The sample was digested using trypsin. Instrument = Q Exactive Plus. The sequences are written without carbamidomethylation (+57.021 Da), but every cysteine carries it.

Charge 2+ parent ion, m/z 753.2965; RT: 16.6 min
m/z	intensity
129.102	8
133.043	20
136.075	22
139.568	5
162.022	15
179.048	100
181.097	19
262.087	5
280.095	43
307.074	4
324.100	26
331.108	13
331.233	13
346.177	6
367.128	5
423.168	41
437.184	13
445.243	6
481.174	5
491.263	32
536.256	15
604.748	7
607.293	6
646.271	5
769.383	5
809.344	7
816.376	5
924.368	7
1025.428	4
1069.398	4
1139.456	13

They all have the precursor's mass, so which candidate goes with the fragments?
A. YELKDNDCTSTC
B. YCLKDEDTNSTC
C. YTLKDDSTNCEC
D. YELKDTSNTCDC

YCLKDEDTNSTC, choice B. Series b and y, matched ions: 4 for A, 11 for B, 1 for C and 1 for D.

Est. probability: 0.99
Peak identities: 133.043 (C(cam) immonium), 136.075 (Y immonium), 179.048 (y1), 262.087 (y2-H2O), 280.095 (y2), 324.100 (b2), 367.128 (y3), 437.184 (b3), 481.174 (y4), 604.748 (b10-H2O 2+), 809.344 (b6), 924.368 (b7), 1025.428 (b8), 1069.398 (y9), 1139.456 (b9)